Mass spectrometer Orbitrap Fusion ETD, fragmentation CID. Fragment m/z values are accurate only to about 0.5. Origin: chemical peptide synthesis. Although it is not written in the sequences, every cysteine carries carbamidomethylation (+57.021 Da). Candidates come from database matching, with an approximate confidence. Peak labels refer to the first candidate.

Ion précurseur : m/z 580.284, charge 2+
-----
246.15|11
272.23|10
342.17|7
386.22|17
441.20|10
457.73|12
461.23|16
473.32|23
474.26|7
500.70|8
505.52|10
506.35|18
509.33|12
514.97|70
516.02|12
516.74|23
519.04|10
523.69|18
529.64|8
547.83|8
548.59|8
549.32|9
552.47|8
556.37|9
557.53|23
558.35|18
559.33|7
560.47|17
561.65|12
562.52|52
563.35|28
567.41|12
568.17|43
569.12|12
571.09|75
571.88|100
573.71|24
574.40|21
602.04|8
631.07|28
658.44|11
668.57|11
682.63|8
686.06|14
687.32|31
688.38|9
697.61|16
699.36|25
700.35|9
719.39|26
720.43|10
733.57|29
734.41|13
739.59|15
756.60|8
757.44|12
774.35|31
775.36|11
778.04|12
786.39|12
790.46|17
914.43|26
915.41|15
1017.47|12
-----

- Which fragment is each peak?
  246.15 [y2], 461.23 [y4], 687.32 [y6], 774.35 [y7], 1017.47 [y9], 509.33 [y9++], 386.22 [b4], 473.32 [b5], 699.36 [b7], 786.39 [b8], 914.43 [b9], 514.97 [b10++], 571.09 [parent-H2O++], 474.26 [b5 isotope], 688.38 [y6 isotope], 700.35 [b7 isotope], 775.36 [y7 isotope], 915.41 [b9 isotope]

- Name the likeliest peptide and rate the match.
  AADKSPESQNL, probability 0.99

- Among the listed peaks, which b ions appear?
  b4, b5, b7, b8, b9 and b10.

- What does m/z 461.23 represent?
  Peak m/z 461.23 -> y4: the last 4 residues (SQNL), charge 1+.

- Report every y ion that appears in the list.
  y2, y4, y6, y7 and y9.